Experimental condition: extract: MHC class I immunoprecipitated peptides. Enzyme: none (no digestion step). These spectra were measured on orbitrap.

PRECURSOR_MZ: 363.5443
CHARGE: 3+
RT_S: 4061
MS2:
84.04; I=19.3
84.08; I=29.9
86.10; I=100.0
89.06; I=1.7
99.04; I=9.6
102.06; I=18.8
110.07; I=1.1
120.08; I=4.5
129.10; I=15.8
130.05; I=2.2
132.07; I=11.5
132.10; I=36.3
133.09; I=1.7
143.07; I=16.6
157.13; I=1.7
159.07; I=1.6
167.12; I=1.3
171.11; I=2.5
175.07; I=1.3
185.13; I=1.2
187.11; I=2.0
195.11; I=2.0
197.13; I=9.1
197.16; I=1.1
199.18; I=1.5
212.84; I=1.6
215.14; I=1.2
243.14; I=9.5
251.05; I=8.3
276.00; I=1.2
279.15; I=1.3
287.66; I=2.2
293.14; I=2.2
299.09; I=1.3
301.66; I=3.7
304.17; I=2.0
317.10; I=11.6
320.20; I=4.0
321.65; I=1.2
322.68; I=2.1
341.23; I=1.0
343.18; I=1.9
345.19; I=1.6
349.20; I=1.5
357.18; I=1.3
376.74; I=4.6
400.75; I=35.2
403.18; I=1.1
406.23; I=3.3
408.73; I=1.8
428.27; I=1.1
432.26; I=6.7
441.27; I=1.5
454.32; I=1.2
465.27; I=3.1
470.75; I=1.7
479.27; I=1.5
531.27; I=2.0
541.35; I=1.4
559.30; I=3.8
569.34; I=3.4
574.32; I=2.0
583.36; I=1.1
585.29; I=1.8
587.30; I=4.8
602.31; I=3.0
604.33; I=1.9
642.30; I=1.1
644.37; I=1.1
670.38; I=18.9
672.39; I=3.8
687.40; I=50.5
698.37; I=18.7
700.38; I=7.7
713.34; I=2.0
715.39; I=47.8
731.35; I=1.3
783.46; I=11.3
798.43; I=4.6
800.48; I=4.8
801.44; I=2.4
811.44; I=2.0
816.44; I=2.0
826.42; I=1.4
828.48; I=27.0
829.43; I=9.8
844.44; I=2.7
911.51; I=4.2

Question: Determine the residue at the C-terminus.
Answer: The residue is leucine or isoleucine (L/I).

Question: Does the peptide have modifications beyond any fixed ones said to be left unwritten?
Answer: No modifications to list.

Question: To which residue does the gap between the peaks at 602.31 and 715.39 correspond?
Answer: Measured gap 113.08 versus residue mass 113.08: a match to leucine or isoleucine (L/I).

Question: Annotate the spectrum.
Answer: imm E-H2O at 84.04 | imm K-NH3 at 84.08 | imm L/I at 86.10 | imm E at 102.06 | y1 at 132.10 | y2-H2O at 243.14 | b5-NH3++ at 293.14 | b5++ at 301.66 | internal RAL at 341.23 | b6-H2O++ at 349.20 | internal MDR at 403.18 | b7-NH3++ at 406.23 | internal RALL at 454.32 | b8-NH3++ at 470.75 | b8++ at 479.27 | b4 at 531.27 | a5 at 574.32 | b5-NH3 at 585.29 | b5 at 602.31 | a6 at 687.40 | b6-NH3 at 698.37 | b6 at 715.39 | a7 at 800.48 | b7 at 828.48

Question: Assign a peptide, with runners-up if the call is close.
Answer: {"KMDRALLEL": "almost certain, 98%"}

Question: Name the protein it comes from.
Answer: Elongation factor 2 (EEF2, P13639), residues 159 to 167.

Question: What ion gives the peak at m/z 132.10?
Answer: m/z 132.10 = y1; the last residue (L), charge 1+.

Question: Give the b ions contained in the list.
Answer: b4, b5, b6, b7 and b8.

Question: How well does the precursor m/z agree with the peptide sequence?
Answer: Calculated m/z: 363.5426; error: +4.7 ppm.